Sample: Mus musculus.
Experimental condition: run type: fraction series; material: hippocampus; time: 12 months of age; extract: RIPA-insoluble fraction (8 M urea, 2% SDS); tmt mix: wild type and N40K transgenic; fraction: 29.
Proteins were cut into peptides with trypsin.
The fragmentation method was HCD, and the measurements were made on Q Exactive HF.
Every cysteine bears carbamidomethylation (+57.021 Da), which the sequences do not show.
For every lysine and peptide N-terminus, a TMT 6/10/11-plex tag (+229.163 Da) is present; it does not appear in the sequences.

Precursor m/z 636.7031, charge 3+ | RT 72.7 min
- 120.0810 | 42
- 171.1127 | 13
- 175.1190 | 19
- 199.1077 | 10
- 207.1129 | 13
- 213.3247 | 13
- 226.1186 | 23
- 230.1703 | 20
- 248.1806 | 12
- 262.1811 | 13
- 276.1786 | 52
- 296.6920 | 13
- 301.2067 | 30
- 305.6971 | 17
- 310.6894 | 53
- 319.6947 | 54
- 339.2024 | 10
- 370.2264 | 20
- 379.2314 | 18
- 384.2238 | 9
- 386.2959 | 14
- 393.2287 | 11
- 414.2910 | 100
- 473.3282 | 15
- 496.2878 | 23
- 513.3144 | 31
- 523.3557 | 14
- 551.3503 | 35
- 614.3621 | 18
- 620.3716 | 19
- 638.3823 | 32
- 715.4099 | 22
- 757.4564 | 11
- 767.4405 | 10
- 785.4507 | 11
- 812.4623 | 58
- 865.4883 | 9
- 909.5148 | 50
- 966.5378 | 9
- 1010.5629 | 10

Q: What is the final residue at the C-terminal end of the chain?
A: R, arginine.

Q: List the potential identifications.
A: ALHSFITPPTTPQLR 99%

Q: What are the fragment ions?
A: 414.2910 [b2], 812.4623 [y7], 319.6947 [b4++], 310.6894 [b4-H2O++], 276.1786 [b3++], 909.5148 [y8], 120.0810 [imm(F)], 551.3503 [b3], 638.3823 [b4], 513.3144 [y4], 301.2067 [b1], 496.2878 [y4-NH3], 226.1186 [internal PQ], 715.4099 [y6], 230.1703 [cleaved tag], 620.3716 [b4-H2O], 175.1190 [y1], 614.3621 [y5], 523.3557 [a3], 386.2959 [a2], 171.1127 [internal TP-CO], 757.4564 [a5], 785.4507 [b5], 393.2287 [b5++], 1010.5629 [y9], 767.4405 [b5-H2O], 199.1077 [internal TP], 339.2024 [internal PQL], 384.2238 [b5-H2O++]

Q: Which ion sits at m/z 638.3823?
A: For m/z 638.3823, the assignment is b4: the first 4 residues (ALHS), charge 1+.

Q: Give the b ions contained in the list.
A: b1, b2, b3, b4 and b5.

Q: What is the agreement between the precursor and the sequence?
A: We calculate m/z 636.7017, so the error is +2.3 ppm.